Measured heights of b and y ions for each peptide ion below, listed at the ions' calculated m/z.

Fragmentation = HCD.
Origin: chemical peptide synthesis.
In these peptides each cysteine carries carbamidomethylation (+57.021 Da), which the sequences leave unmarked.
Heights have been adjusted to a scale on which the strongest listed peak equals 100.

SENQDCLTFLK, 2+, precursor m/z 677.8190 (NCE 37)
[147.113, 96] (y_1), [217.082, 100] (b_2), [260.197, 83] (y_2), [331.125, 19] (b_3), [391.217, 1] (y_6++), [407.265, 83] (y_3), [459.183, 6] (b_4), [508.313, 89] (y_4), [574.210, 6] (b_5), [621.397, 31] (y_5),
[734.241, 1] (b_6), [781.428, 41] (y_6), [896.455, 44] (y_7), [1024.513, 8] (y_8), [1138.556, 13] (y_9), [1267.599, 1] (y_10)

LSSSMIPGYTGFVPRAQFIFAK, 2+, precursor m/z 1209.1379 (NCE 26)
[218.150, 4] (y_2), [365.218, 11] (y_3), [375.187, 2] (b_4), [478.302, 4] (y_4), [506.228, 34] (b_5), [619.312, 23] (b_6), [625.371, 3] (y_5), [716.365, 2] (b_7), [773.386, 2] (b_8), [899.986, 99] (y_16++),
[936.450, 5] (b_9), [956.528, 18] (y_17++), [1022.048, 4] (y_18++), [1027.032, 3] (b_19++), [1037.497, 2] (b_10), [1065.564, 2] (y_19++), [1077.620, 19] (y_9), [1100.567, 3] (b_20++), [1109.080, 5] (y_20++), [1136.085, 3] (b_21++),
[1152.596, 2] (y_21++), [1176.689, 5] (y_10), [1241.587, 2] (b_12), [1340.656, 6] (b_13), [1380.779, 9] (y_12), [1481.826, 9] (y_13), [1644.890, 2] (y_14), [1701.911, 5] (y_15), [1792.905, 3] (b_17), [1798.964, 100] (y_16),
[1912.048, 5] (y_17)

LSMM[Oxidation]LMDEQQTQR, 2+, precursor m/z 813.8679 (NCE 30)
[175.119, 16] (y_1), [201.123, 10] (b_2), [303.178, 11] (y_2), [332.164, 11] (b_3), [404.225, 29] (y_3), [479.199, 39] (b_4), [532.284, 22] (y_4), [574.772, 2] (y_9++), [648.290, 9] (y_10++), [660.342, 30] (y_5),
[713.810, 7] (y_11++), [723.324, 3] (b_6), [757.326, 2] (y_12++), [789.385, 37] (y_6), [838.351, 2] (b_7), [904.412, 90] (y_7), [1035.452, 100] (y_8), [1095.452, 2] (b_9), [1148.536, 66] (y_9), [1295.572, 13] (y_10),
[1426.612, 3] (y_11), [1513.644, 2] (y_12)

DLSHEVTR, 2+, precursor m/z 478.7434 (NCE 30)
[175.119, 12] (y_1), [229.118, 25] (b_2), [276.167, 9] (y_2), [316.150, 4] (b_3), [321.172, 79] (y_5++), [364.688, 100] (y_6++), [375.235, 27] (y_3), [421.230, 21] (y_7++), [453.209, 8] (b_4), [504.278, 69] (y_4),
[582.252, 8] (b_5), [641.337, 46] (y_5), [681.320, 4] (b_6), [728.369, 81] (y_6), [782.368, 1] (b_7)

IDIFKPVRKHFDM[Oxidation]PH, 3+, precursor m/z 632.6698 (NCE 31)
[156.077, 72] (y_1), [229.118, 41] (b_2), [253.130, 31] (y_2), [342.202, 28] (b_3), [400.163, 13] (y_6++), [400.165, 13] (y_3), [489.271, 8] (b_4), [640.322, 100] (y_10++), [704.369, 48] (y_11++), [748.922, 16] (b_12++),
[777.904, 73] (y_12++), [799.319, 8] (y_6), [822.440, 11] (b_13++), [834.446, 20] (y_13++), [891.959, 22] (y_14++)

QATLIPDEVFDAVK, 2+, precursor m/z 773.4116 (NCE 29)
[147.113, 3] (y_1), [200.103, 9] (b_2), [301.151, 7] (b_3), [317.218, 2] (y_3), [414.235, 12] (b_4), [432.245, 2] (y_4), [510.256, 4] (y_9++), [527.319, 6] (b_5), [579.314, 3] (y_5), [678.382, 2] (y_6),
[807.425, 3] (y_7), [922.452, 2] (y_8), [1019.504, 100] (y_9), [1132.589, 14] (y_10), [1245.672, 6] (y_11), [1346.720, 9] (y_12), [1417.757, 1] (y_13)

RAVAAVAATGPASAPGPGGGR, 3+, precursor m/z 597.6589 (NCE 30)
[175.119, 1] (y_1), [222.122, 1] (y_5++), [284.682, 2] (b_6++), [299.159, 7] (y_7++), [320.200, 6] (b_7++), [355.719, 3] (b_8++), [398.251, 1] (b_4), [406.243, 1] (b_9++), [434.754, 1] (b_10++), [443.236, 2] (y_5),
[462.238, 8] (y_11++), [469.288, 1] (b_5), [483.280, 3] (b_11++), [490.749, 2] (y_12++), [500.258, 4] (y_6), [518.799, 1] (b_12++), [568.357, 8] (b_6), [597.310, 100] (y_7), [639.394, 9] (b_7), [668.347, 6] (y_8),
[710.431, 9] (b_8), [755.379, 8] (y_9), [811.478, 7] (b_9), [826.417, 2] (y_10), [868.500, 18] (b_10), [923.469, 11] (y_11), [980.491, 4] (y_12), [1194.659, 2] (b_14)